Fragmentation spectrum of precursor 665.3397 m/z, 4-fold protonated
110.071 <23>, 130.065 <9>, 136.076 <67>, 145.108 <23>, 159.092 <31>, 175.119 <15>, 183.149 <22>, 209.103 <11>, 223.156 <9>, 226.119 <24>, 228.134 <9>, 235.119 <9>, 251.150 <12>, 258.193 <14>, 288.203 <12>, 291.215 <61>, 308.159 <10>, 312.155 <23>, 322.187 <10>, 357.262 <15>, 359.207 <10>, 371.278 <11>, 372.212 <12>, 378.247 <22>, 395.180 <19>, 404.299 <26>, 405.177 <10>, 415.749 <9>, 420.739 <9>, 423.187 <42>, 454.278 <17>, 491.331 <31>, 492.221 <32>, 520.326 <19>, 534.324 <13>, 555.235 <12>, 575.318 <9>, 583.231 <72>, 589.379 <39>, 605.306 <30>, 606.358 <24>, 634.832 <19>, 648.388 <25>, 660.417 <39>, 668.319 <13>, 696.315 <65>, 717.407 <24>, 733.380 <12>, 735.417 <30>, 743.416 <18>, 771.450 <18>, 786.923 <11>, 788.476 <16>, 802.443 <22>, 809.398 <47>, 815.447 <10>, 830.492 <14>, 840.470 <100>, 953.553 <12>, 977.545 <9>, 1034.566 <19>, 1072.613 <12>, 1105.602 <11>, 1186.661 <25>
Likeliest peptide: (+144.10)-DYC(+57.02)ILYNPQWAHLPHDLSK(+144.10)
Estimated probability: 0.99
Mods: an iTRAQ 4-plex tag on the N-terminus, carbamidomethylation on C3 and an iTRAQ 4-plex tag on K19 | Theoretical neutral mass: 2657.3304 Da | Bond coverage: 11 of 18 | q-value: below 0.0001 | Measured neutral mass: 2657.330 Da | Order not fixed by the main ion series: D1-C3, Y6-N7, P8-H12
Annotation: 110.071 (imm. H), 136.076 (imm. Y), 145.108 (cleaved tag), 159.092 (imm. W), 209.103 (internal-AH), 223.156 (internal-HL-CO), 226.119 (internal-PQ), 235.119 (internal-PH), 251.150 (internal-HL), 291.215 (y1), 322.187 (internal-AHL), 372.212 (y5 2+), 378.247 (y2), 395.180 (internal-WAH), 420.739 (y6 2+), 491.331 (y3), 555.235 (a3), 583.231 (b3), 606.358 (y4), 668.319 (a4), 696.315 (b4), 733.380 (internal-PQWAHL), 743.416 (y5), 786.923 (y12 2+), 809.398 (b5), 840.470 (y6), 953.553 (y7)

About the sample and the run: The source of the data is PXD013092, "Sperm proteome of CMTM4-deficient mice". The biological material was derived from Mus musculus. Sample conditions: material: sperm; itraq mix: Cmtm4 knockout and wild type. Enzyme: trypsin. Mass spectrometer: Q Exactive.